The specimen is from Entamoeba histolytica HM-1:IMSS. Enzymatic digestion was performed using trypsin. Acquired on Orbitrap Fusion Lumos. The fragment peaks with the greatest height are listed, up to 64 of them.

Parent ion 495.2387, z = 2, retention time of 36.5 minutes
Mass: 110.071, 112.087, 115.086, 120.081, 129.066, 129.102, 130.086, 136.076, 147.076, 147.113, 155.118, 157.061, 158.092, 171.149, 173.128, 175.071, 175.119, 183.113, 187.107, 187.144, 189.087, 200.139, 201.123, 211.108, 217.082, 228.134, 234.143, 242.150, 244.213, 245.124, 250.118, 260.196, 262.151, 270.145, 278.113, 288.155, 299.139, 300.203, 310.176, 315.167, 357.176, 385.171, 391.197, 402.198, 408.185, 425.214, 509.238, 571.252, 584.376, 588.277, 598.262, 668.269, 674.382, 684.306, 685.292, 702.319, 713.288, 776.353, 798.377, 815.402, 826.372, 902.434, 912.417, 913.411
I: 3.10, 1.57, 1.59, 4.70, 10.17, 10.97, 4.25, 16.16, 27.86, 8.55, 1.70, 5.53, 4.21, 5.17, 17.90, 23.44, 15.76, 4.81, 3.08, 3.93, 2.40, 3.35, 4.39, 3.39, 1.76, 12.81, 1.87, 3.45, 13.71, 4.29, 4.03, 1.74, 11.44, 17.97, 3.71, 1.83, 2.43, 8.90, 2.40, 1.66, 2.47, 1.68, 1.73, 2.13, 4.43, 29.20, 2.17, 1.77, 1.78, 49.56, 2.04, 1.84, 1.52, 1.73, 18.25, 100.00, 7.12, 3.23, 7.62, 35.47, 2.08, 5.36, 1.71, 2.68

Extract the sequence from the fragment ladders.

The neutral mass is 988.463 Da for the 2+ precursor at m/z 495.2387.

y ions, from the C-terminus, starting at water plus a proton (19.018):
y1 175.119: +156.101 = R
y2 262.151: +87.032 = S
y3 425.214: +163.063 = Y
y4 588.277: +163.063 = Y
y5 702.319: +114.042 = N
y6 815.402: +113.083 = L/I
y7 902.434: +87.032 = S
Whole peptide (MH+) minus the last y ion: 87.04 = S

The b-ion series, read from the N-terminus, with a start of 1.007 (one proton):
b2 175.071: +174.064 = perhaps S + S
b3 288.155: +113.084 = L/I
b4 402.198: +114.043 = N

The matching peptide is SSLNYYSR; 988.461 Da is its calculated mass. These steps cannot tell L from I.

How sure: 0.99
Fragment matches: 175.119 is y1; 262.151 is y2; 425.214 is y3; 588.277 is y4; 702.319 is y5; 815.402 is y6; 902.434 is y7; 175.071 is b2; 288.155 is b3; 402.198 is b4; 158.092 is y1-NH3; 245.124 is y2-NH3; 408.185 is y3-NH3; 571.252 is y4-NH3; 684.306 is y5-H2O; 685.292 is y5-NH3; 798.377 is y6-NH3; 157.061 is b2-H2O; 270.145 is b3-H2O; 385.171 is b4-NH3; 147.076 is a2; 173.128 is int SL-CO; 183.113 is int SL-H2O; 200.139 is int LN-CO; 201.123 is int SL; 228.134 is int LN; 250.118 is int NY-CO; 278.113 is int NY; 315.167 is int SLN; 391.197 is int LNY; 112.087 is immonium R-NH3; 136.076 is immonium Y